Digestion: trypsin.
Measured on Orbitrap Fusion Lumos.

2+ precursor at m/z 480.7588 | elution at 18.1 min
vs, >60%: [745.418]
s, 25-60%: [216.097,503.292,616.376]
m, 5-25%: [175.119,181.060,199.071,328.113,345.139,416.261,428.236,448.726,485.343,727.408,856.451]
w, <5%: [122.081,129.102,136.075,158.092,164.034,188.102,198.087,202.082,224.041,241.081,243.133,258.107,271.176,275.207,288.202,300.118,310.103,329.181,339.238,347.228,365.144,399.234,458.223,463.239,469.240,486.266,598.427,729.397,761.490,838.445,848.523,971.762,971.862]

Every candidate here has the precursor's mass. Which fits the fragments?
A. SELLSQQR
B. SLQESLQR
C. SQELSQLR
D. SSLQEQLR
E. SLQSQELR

Answer: C
Compare the matched b and y ions: 1 for A, 5 for B, 9 for C, 3 for D and 3 for E.

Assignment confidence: secure
Identified fragments: y1 at 175.119, y2 at 288.202, y3 at 416.261, y4 at 503.292, y5 at 616.376, y6 at 745.418, b2 at 216.097, b3 at 345.139, b4 at 458.223, y1-NH3 at 158.092, y2-NH3 at 271.176, y3-NH3 at 399.234, y4-NH3 at 486.266, y6-H2O at 727.408, y7-NH3 at 856.451, y7-H2O^2 at 428.236, b2-H2O at 198.087, b2-NH3 at 199.071, b3-NH3 at 328.113, a2 at 188.102, internal-EL at 243.133, internal-QE at 258.107, internal-LSQ at 329.181